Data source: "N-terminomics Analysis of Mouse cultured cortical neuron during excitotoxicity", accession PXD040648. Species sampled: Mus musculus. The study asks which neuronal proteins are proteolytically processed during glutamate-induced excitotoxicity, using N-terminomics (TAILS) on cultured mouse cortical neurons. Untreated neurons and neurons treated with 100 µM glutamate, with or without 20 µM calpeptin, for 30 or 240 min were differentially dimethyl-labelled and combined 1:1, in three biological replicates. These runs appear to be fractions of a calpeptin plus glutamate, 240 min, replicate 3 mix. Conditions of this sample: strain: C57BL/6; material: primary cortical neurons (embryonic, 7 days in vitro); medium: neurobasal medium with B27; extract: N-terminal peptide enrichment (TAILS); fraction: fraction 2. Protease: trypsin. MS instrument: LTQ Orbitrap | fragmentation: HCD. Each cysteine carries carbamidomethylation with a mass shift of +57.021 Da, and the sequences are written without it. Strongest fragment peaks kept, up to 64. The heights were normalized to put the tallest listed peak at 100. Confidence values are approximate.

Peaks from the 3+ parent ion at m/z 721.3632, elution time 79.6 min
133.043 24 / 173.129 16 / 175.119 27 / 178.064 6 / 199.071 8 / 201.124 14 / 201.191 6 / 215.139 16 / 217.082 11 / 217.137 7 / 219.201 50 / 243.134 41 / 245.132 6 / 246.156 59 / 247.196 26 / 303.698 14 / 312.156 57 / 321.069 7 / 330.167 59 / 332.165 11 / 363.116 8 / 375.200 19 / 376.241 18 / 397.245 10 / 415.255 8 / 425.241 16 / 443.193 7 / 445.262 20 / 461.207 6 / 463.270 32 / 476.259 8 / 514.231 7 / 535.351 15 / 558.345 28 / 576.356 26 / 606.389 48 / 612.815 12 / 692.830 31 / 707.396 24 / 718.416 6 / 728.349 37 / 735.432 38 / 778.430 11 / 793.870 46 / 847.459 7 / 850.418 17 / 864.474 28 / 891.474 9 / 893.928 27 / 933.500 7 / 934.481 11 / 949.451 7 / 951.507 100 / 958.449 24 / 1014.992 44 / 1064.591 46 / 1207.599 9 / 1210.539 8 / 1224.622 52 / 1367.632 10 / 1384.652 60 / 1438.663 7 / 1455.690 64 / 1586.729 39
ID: [+32.0564]-TLESIMACCLSEEAK[+32.0564]EAR - probable, 90%
Chemical formula: C88H144[2H]8N24O32S3 | Calculated mass: 2161.0669 Da | Intensity explained: 94% | From protein: Guanine nucleotide-binding protein G(q) subunit alpha (Gnaq, P21279) | Order not shown by the fragments: none
Peaks accounted for:
133.043 24 "Imm-C(cam)" / 173.129 16 "internal SI-28" / 175.119 27 "y1" / 178.064 6 "unknown" / 199.071 8 "internal ES-18" / 201.124 14 "internal SI" / 201.191 6 "unknown" / 215.139 16 "internal LE-28" / 217.082 11 "internal ES" / 217.137 7 "internal IM-28" / 219.201 50 "a2" / 243.134 41 "internal LE" / 245.132 6 "internal IM" / 246.156 59 "y2" / 247.196 26 "b2" / 303.698 14 "y5(2+)" / 312.156 57 "internal LES-18" / 321.069 7 "internal CC" / 330.167 59 "internal LES" / 332.165 11 "internal SIM" / 363.116 8 "internal MAC" / 375.200 19 "y3" / 376.241 18 "b3" / 397.245 10 "unknown" / 415.255 8 "unknown" / 425.241 16 "unknown" / 443.193 7 "unknown" / 445.262 20 "b4-18" / 461.207 6 "internal ESIM" / 463.270 32 "b4" / 476.259 8 "y8(2+)" / 514.231 7 "unknown" / 535.351 15 "y4" / 558.345 28 "b5-18" / 576.356 26 "b5" / 606.389 48 "y5" / 612.815 12 "y10(2+)" / 692.830 31 "y11(2+)" / 707.396 24 "b6" / 718.416 6 "unknown" / 728.349 37 "y12(2+)" / 735.432 38 "y6" / 778.430 11 "b7" / 793.870 46 "y13(2+)" / 847.459 7 "unknown" / 850.418 17 "y14(2+)" / 864.474 28 "y7" / 891.474 9 "unknown" / 893.928 27 "y15(2+)" / 933.500 7 "y8-18" / 934.481 11 "y8-17" / 949.451 7 "y16-18(2+)" / 951.507 100 "y8" / 958.449 24 "y16(2+)" / 1014.992 44 "y17(2+)" / 1064.591 46 "y9" / 1207.599 9 "y10-17" / 1210.539 8 "unknown" / 1224.622 52 "y10" / 1367.632 10 "y11-17" / 1384.652 60 "y11" / 1438.663 7 "y12-17" / 1455.690 64 "y12" / 1586.729 39 "y13"